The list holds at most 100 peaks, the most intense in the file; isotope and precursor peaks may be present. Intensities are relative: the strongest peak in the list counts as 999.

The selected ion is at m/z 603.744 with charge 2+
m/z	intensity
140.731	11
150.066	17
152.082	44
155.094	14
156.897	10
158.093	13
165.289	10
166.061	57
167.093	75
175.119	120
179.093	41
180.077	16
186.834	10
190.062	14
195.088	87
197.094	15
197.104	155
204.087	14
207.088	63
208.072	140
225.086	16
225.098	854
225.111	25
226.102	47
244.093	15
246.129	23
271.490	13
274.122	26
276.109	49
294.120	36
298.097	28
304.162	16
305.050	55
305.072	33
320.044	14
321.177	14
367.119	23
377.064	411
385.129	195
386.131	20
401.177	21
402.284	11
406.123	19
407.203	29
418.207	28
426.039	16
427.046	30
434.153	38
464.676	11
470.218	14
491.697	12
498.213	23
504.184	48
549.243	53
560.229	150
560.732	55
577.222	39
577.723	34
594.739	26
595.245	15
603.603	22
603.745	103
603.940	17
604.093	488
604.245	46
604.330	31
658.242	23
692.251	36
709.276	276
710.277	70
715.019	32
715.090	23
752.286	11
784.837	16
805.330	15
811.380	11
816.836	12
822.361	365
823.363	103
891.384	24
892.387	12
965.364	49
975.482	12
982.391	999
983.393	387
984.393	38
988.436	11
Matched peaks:
mz,ion
175.119,y1 +R
304.162,y2 +E
418.207,y3 +N
549.243,y4 +M
709.276,y5 +C[Carbamidomethyl]
822.361,y6 +I
982.391,y7 +C[Carbamidomethyl]
491.697,y7^2
560.229,y8^2 +H
225.098,b2 +SH
385.129,b3 +C[Carbamidomethyl]
498.213,b4 +I
658.242,b5 +C[Carbamidomethyl]
158.093,y1-NH3
401.177,y3-NH3
692.251,y5-NH3
805.330,y6-NH3
965.364,y7-NH3
207.088,b2-H2O
367.119,b3-H2O
197.104,a2
470.218,a4
594.739,p-H2O^2
603.745,p^2
244.093,int. NE
246.129,int. C[Carbamidomethyl]I-CO
274.122,int. C[Carbamidomethyl]I
298.097,int. HC[Carbamidomethyl]
406.123,int. C[Carbamidomethyl]MN
434.153,int. C[Carbamidomethyl]IC[Carbamidomethyl]
226.102,b2 iso1
386.131,b3 iso1
560.732,y8^2 iso1
595.245,p-H2O^2 iso1
604.245,p^2 iso1
710.277,y5 iso1
823.363,y6 iso1
983.393,y7 iso1
984.393,y7 iso2
Top candidate: SHC[Carbamidomethyl]IC[Carbamidomethyl]MNER [near certain]
Modifications: carbamidomethylation on C3 and carbamidomethylation on C5
Calculated mass: 1205.4740 Da
Share of listed intensity explained: 68%
Bond coverage: 8 of 8
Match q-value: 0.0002
Protein match: Alpha-2-macroglobulin-P (A2m, Q6GQT1)
Precursor neutral mass: 1205.473 Da

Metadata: The sample was obtained from Mus musculus. Conditions of this sample: material: cerebrospinal fluid. The peptides result from digestion with trypsin. Recorded with HCD fragmentation (instrument: Q Exactive HF).